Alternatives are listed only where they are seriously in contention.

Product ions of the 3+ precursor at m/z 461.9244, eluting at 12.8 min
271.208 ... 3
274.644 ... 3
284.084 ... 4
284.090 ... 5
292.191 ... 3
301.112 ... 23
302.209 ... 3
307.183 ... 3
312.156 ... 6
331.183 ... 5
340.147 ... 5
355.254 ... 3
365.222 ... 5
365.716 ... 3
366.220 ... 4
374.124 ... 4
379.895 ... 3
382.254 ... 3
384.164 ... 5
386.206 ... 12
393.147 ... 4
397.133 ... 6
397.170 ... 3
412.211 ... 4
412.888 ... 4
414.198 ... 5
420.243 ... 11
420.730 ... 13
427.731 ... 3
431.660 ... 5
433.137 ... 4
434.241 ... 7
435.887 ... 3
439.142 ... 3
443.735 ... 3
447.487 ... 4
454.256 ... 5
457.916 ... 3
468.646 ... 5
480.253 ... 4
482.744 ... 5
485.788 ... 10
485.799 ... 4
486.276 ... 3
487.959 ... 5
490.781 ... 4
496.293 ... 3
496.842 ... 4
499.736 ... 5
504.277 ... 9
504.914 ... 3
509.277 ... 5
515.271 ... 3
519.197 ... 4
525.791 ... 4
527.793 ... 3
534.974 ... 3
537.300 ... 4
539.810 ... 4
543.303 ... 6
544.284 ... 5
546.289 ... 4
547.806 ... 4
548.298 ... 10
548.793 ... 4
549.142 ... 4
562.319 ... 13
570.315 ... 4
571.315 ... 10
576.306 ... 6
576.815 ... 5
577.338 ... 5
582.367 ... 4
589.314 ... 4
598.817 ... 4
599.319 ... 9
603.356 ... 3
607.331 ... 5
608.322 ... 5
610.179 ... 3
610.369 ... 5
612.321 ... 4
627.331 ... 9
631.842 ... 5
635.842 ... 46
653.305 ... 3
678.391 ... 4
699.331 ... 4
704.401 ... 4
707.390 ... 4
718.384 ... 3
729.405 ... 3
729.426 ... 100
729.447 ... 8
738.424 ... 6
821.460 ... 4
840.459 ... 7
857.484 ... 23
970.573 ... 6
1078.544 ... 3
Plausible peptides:
  IGQDIQPKRDLT (99%)
Monoisotopic mass: 1382.7518 Da
Mass error: -0.3 ppm
Backbone bonds with an ion: 7 of 11
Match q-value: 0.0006
Observed mass: 1382.751 Da
Fragment assignments: 504.277 is y4; 729.426 is y6; 857.484 is y7; 970.573 is y8; 485.788 is y8++; 543.303 is y9++; 607.331 is y10++; 635.842 is y11++; 414.198 is b4; 840.459 is y7-NH3; 420.243 is y7-H2O++; 420.730 is y7-NH3++; 598.817 is y10-NH3++; 627.331 is y11-NH3++; 397.170 is b4-NH3; 509.277 is b5-H2O; 386.206 is a4; 382.254 is PKR internal; 610.369 is PKRDL internal

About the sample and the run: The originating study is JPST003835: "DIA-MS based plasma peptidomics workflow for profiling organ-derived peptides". This sample is of Mus musculus origin. Keep in mind that nobody digested this sample with a protease before measuring it. Run on timsTOF HT.